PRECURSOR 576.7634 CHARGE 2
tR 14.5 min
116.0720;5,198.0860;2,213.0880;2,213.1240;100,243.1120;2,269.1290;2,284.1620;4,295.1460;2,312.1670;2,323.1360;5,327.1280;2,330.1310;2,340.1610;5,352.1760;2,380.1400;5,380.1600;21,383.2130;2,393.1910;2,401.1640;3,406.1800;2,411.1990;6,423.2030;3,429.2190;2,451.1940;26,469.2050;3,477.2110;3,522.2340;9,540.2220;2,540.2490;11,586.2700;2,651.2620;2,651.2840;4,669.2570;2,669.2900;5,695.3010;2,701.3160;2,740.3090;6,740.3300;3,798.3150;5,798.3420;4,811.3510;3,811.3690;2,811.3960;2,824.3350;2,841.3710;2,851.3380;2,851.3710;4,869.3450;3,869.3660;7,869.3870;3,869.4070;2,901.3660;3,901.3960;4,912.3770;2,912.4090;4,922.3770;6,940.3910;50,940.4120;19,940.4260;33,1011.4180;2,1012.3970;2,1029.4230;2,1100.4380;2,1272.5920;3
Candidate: EPGGGAAEEAAPP 99%
Mods: none
Formula: C48H73N13O20
Precursor error: +2.4 ppm
Cleavages seen: 8 of 12
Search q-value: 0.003
From protein: Metal transporter CNNM3 (CNNM3, Q8NE01)
Identified fragments:
y1: 116.07
y2: 213.12
internal GGGA: 243.11
internal PGGG: 269.13
y3: 284.16
b4-H2O: 323.14
internal AEE: 330.13
internal PGGGA: 340.16
b5-H2O: 380.16
internal AAEE: 401.16
internal PGGGAA: 411.20
b6-H2O: 451.19
b6: 469.21
b7-H2O: 522.23
b7: 540.25
b8-H2O: 651.28
b8: 669.29
b9: 798.32
a10: 841.37
b10-H2O: 851.34
y10-H2O: 851.37
b10: 869.37
y10: 869.41
a11: 912.41
b11-H2O: 922.38
b11: 940.39

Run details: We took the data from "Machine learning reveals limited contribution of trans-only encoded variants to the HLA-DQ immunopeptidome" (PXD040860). Source species: Homo sapiens. The sample: run type: fraction series; strain: IHW09043; material: HLA-homozygous B lymphoblastoid cells; medium: RPMI with 15% fetal bovine serum and sodium pyruvate; extract: HLA-DQ-bound peptides (SPVL3 antibody affinity eluate); fraction: RP-HPLC fraction 15. Digestion protocol: none (no protease). Data acquired on TripleTOF 5600.